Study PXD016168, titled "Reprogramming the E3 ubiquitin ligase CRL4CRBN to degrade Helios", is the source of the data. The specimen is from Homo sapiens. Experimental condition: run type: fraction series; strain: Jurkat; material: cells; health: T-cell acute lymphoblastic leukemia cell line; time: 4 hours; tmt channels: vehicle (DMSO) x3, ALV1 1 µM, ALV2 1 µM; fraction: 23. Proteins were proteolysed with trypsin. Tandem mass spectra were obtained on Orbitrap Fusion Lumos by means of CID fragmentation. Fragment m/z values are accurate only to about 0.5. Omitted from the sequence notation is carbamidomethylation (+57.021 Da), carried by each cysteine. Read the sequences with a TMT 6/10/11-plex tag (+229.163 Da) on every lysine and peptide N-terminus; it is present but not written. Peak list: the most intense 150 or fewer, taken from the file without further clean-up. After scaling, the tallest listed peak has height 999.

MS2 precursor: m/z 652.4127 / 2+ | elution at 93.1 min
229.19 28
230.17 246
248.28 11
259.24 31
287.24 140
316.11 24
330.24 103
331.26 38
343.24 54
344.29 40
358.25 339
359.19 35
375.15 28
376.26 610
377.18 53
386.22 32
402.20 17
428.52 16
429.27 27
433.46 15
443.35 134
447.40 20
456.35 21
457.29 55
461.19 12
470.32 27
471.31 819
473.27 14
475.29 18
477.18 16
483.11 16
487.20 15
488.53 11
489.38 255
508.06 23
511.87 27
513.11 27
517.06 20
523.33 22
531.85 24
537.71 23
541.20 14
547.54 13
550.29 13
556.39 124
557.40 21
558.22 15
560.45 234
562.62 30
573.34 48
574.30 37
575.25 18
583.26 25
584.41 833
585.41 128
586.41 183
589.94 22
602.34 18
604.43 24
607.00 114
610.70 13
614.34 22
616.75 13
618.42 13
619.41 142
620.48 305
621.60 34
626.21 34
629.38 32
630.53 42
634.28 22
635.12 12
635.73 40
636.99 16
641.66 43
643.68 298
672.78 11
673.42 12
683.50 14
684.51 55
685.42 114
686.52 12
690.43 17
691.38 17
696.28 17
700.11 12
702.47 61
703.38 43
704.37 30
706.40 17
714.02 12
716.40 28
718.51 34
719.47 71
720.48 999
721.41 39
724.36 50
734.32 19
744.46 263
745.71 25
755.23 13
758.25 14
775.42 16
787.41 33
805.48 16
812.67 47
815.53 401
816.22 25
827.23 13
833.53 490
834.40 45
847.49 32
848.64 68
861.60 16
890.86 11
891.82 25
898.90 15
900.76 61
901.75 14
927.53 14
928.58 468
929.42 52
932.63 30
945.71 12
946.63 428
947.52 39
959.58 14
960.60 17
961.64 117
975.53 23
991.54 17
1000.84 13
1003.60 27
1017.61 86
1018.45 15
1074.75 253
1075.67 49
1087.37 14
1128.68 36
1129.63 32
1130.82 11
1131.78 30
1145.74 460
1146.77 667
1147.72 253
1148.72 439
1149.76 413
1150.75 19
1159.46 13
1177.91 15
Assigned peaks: 259.24 a1, 287.24 b1, 330.24 a2, 358.25 b2, 376.26 y1, 377.18 y1 iso1, 443.35 a3, 471.31 b3, 489.38 y2, 556.39 a4, 560.45 y3, 584.41 b4, 585.41 b4 iso1, 643.68 parent-H2O++, 702.47 y4-H2O, 720.48 y4, 721.41 y4 iso1, 744.46 b5, 815.53 b6, 833.53 y5, 834.40 y5 iso1, 928.58 b7, 929.42 b7 iso1, 946.63 y6, 947.52 y6 iso1, 1017.61 y7, 1018.45 y7 iso1
Likeliest peptide: GALICALK (confident, 99%)
Modified residues: only the fixed ones
Error: +0.7 ppm
Share of listed intensity explained: 54%
Bond coverage: 7 of 7
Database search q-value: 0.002
Protein match: S-formylglutathione hydrolase (ESD, P10768)
Peptide ends: one end was not made by the enzyme
Stretches of unproven order: none